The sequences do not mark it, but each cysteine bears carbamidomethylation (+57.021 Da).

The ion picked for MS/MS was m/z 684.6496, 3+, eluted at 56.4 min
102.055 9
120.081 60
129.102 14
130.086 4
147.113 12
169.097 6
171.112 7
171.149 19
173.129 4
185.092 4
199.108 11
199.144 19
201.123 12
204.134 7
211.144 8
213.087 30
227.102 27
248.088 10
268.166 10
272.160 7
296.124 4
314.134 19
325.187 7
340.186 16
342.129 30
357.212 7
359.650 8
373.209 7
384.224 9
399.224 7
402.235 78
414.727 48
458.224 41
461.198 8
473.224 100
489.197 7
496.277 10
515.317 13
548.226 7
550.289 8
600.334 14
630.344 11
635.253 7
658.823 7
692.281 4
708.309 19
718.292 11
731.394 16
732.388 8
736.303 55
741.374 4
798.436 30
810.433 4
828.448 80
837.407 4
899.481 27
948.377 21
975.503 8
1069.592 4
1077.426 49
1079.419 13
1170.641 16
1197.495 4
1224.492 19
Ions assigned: 102.06 = imm(E) | 120.08 = imm(F) | 129.10 = y1-H2O | 130.09 = y1-NH3 | 147.11 = y1 | 171.11 = int TP-CO | 185.09 = int PD-CO | 199.11 = int TP | 211.14 = int IP | 213.09 = int PD | 268.17 = int IPG | 296.12 = int TPD-H2O | 314.13 = int TPD | 342.13 = int PDE | 359.65 = b7-H2O^2 | 384.22 = y4-H2O | 402.24 = y4 | 414.73 = y8^2 | 461.20 = b4 | 489.20 = int PDEF | 515.32 = y5 | 548.23 = b5 | 630.34 = y6 | 635.25 = b6 | 658.82 = y12^2 | 708.31 = a7 | 718.29 = b7-H2O | 731.39 = y7 | 736.30 = b7 | 810.43 = y8-H2O | 828.45 = y8 | 948.38 = b9 | 975.50 = y9 | 1077.43 = b10 | 1224.49 = b11
Peptide: RSCGSSTPDEFPTDIPGTK [firm, 99%]
Mods: only the fixed ones
Calculated monoisotopic mass: 2050.9266 Da
Error: +0.2 ppm
Matched intensity: 62%
Bonds covered: 12 of 18
Protein's organism: Homo sapiens
Measured neutral mass: 2050.927 Da
Residues whose order the peaks leave open: R1-G4, P8-D9, P16-T18
Looks chimeric with: VVTGITPTPLGEGK, 2+, precursor 684.89. Ions: 199.14 = b2 | 204.13 = y2 | 357.21 = b4 | 600.33 = y6 | 798.44 = y8 | 899.48 = y9 | 1069.59 = y11 | 1170.64 = y12

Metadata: The analysed material came from Homo sapiens. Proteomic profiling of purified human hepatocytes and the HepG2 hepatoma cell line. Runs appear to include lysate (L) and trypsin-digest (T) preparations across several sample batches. Which fragmentation method? HCD.